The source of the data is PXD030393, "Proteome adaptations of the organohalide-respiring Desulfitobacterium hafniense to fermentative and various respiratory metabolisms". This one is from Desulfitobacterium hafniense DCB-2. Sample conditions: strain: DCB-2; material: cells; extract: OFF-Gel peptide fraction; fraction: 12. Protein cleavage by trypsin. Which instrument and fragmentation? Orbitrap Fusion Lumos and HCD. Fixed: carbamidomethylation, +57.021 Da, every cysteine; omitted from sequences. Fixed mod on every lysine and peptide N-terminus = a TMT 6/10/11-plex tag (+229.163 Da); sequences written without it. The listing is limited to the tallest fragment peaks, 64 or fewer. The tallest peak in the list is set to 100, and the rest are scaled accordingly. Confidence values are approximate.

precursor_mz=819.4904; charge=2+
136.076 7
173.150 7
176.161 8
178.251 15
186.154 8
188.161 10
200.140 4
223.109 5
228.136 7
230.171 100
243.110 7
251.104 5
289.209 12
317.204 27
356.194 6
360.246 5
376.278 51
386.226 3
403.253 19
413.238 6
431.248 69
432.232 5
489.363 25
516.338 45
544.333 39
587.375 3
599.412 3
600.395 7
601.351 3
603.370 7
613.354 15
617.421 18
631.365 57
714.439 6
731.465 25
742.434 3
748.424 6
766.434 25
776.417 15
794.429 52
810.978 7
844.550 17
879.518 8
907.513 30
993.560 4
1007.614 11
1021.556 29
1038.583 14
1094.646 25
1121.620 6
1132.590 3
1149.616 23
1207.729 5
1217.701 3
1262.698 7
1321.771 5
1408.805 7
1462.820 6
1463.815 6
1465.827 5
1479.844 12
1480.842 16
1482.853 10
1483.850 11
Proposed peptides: {"SNISYLNQLK": "99%"}
Modified residues: only the fixed ones
Mass error: +6.6 ppm
Matched intensity: 84%
From protein: Flagellar hook-associated protein 3 (Dhaf_4194, B8FTV9)
Protein positions: 54-63
Species: Desulfitobacterium hafniense
What each peak is: 136.076: imm(Y) | 200.140: int(NI-CO) | 223.109: int(SY-CO) | 228.136: int(NI) | 230.171: tag ion | 243.110: int(NQ) | 251.104: int(SY) | 289.209: a1 | 317.204: b1 | 356.194: int(LNQ) | 376.278: y1 | 403.253: a2 | 413.238: b2-H2O | 431.248: b2 | 489.363: y2 | 516.338: a3 | 544.333: b3 | 599.412: y3-H2O | 600.395: y3-NH3 | 603.370: a4 | 613.354: b4-H2O | 617.421: y3 | 631.365: b4 | 714.439: y4-NH3 | 731.465: y4 | 766.434: a5 | 776.417: b5-H2O | 794.429: b5 | 810.978: precursor-NH3++ | 844.550: y5 | 879.518: a6 | 907.513: b6 | 993.560: a7 | 1007.614: y6 | 1021.556: b7 | 1094.646: y7 | 1121.620: a8 | 1132.590: b8-NH3 | 1149.616: b8 | 1207.729: y8 | 1262.698: b9 | 1321.771: y9